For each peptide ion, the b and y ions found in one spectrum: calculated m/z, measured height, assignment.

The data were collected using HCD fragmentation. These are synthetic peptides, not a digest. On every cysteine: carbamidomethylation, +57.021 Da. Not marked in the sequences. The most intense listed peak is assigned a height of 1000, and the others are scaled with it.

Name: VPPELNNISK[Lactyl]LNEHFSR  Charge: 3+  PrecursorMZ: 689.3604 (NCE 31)
175.119 <445> = y1
197.128 <1000> = b2
262.151 <301> = y2
273.643 <126> = y4++
294.181 <6> = b3
338.164 <60> = y5++
409.219 <652> = y3
423.224 <30> = b4
451.728 <27> = y7++
546.278 <485> = y4
551.786 <30> = y8++
595.302 <191> = y9++
650.351 <89> = b6
651.844 <27> = y10++
675.321 <269> = y5
708.865 <45> = y11++
760.901 <22> = b13++
764.394 <36> = b7
765.887 <70> = y12++
789.364 <804> = y6
822.429 <17> = y13++
877.478 <77> = b8
902.448 <473> = y7
935.476 <323> = y15++
964.510 <33> = b9
984.003 <35> = y16++
1102.564 <305> = y8
1189.596 <361> = y9
1302.680 <73> = y10
1416.723 <70> = y11
1530.766 <36> = y12
1643.850 <11> = y13

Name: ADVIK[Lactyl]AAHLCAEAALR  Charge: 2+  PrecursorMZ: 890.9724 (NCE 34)
175.119 <433> = y1
187.071 <93> = b2
286.140 <1000> = b3
288.203 <175> = y2
359.240 <57> = y3
399.224 <217> = b4
430.277 <320> = y4
559.320 <99> = y5
599.340 <183> = b5
630.357 <178> = y6
670.377 <147> = b6
741.414 <113> = b7
878.473 <127> = b8
991.557 <97> = b9
1222.625 <64> = b11
1422.705 <50> = b13

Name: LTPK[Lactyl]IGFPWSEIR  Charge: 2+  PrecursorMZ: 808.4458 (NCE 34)
175.119 <350> = y1
215.139 <62> = b2
288.203 <177> = y2
512.308 <83> = b4
701.380 <337> = y11++
787.410 <592> = y6
934.478 <174> = y7
991.500 <1000> = y8
1104.584 <785> = y9
1304.700 <137> = y10
1401.753 <302> = y11

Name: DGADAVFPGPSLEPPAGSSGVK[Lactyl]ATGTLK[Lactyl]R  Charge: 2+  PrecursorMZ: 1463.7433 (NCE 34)
175.119 <143> = y1
244.093 <115> = b3
359.120 <103> = b4
430.157 <355> = b5
529.225 <195> = b6
747.436 <172> = y6
835.957 <559> = y16++
1126.100 <183> = y22++
1174.679 <127> = y10
1405.765 <100> = y13
1670.907 <1000> = y16
1799.950 <170> = y17

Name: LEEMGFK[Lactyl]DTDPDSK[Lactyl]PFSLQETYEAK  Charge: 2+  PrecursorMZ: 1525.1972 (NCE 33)
218.150 <150> = y2
372.177 <193> = b3
510.256 <174> = y4
611.304 <311> = y5
1312.642 <1000> = y11
1811.870 <327> = y15

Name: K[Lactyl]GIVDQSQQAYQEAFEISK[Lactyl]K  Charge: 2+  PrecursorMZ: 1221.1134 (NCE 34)
147.113 <57> = y1
258.145 <508> = b2
347.229 <209> = y2
371.229 <1000> = b3
434.261 <483> = y3
470.297 <129> = b4
547.345 <224> = y4
585.324 <100> = b5
676.388 <114> = y5
713.383 <50> = b6
800.415 <28> = b7
823.456 <159> = y6
894.493 <148> = y7
928.473 <26> = b8
1023.536 <91> = y8
1056.532 <28> = b9
1127.569 <25> = b10
1151.594 <94> = y9
1314.658 <99> = y10
1385.695 <92> = y11
1513.753 <32> = y12

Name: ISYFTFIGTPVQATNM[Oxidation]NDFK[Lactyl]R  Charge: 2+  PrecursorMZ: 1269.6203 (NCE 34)
175.119 <670> = y1
201.123 <185> = b2
364.187 <217> = b3
375.235 <221> = y2
522.303 <1000> = y3
637.330 <255> = y4
759.371 <177> = b6
898.409 <204> = y6
1012.452 <108> = y7
1113.499 <262> = y8
1184.536 <344> = y9
1312.595 <342> = y10
1508.716 <960> = y12
1666.785 <873> = y14
1779.869 <122> = y15

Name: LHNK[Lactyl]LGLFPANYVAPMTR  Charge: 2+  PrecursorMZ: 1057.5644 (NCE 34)
175.119 <315> = y1
251.150 <610> = b2
365.193 <245> = b3
504.260 <242> = y4
565.309 <306> = b4
575.297 <207> = y5
674.365 <69> = y6
678.393 <162> = b5
735.415 <120> = b6
837.429 <67> = y7
848.499 <132> = b7
951.472 <88> = y8
995.567 <135> = b8
1001.022 <40> = y17++
1022.509 <69> = y9
1119.562 <1000> = y10
1266.630 <508> = y11
1379.714 <181> = y12
1436.735 <777> = y13
1549.820 <358> = y14
1749.936 <173> = y15
1863.979 <223> = y16

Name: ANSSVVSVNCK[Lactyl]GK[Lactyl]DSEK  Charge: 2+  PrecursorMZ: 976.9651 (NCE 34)
147.113 <164> = y1
186.087 <336> = b2
273.119 <145> = b3
363.187 <282> = y3
478.214 <259> = y4
678.330 <160> = y5
735.352 <1000> = y6
935.468 <297> = y7

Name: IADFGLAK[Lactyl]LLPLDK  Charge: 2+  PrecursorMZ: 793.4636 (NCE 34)
147.113 <146> = y1
185.128 <164> = b2
262.140 <212> = y2
300.155 <257> = b3
375.224 <66> = y3
472.277 <1000> = y4
504.245 <121> = b5
585.361 <198> = y5
617.329 <42> = b6
688.366 <37> = b7
698.445 <101> = y6
888.483 <40> = b8
898.561 <126> = y7
969.598 <231> = y8
1082.682 <42> = y9
1139.703 <168> = y10
1286.772 <47> = y11
1401.799 <60> = y12
1472.836 <39> = y13